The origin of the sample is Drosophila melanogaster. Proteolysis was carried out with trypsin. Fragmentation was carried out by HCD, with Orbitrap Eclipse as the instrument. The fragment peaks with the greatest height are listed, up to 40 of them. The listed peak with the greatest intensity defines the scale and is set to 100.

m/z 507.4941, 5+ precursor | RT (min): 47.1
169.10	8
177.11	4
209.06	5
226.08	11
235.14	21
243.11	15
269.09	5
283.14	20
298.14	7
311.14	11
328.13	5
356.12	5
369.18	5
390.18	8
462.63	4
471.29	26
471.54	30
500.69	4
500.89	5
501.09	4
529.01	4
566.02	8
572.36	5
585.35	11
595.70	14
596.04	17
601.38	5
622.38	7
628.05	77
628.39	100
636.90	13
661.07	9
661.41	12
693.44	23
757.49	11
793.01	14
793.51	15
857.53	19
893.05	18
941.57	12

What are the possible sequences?
* NQFYVPAEAKLAFVVRIRGINK (99%)

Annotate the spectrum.
169.10 PA internal
226.08 b2-NH3
243.11 b2
283.14 FY-CO internal
298.14 PAE internal
311.14 FY internal
369.18 PAEA internal
390.18 b3
462.63 y12³⁺
529.01 y14³⁺
595.70 y16³⁺
596.04 y16³⁺ 13C
601.38 y10²⁺
628.05 y17³⁺
628.39 y11-NH3²⁺
636.90 y11²⁺
661.07 y18³⁺
661.41 y18³⁺ 13C
693.44 y12²⁺
757.49 y13²⁺
793.01 y14²⁺
793.51 y14²⁺ 13C
857.53 y15²⁺
893.05 y16²⁺
941.57 y17²⁺

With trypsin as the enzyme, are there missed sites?
Cleavage was missed after K10, R16 and R18, for a total of 3.

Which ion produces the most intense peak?
That peak, m/z 628.39, is y11-NH3²⁺: the last 11 residues (AFVVRIRGINK), charge 2+ after loss of ammonia.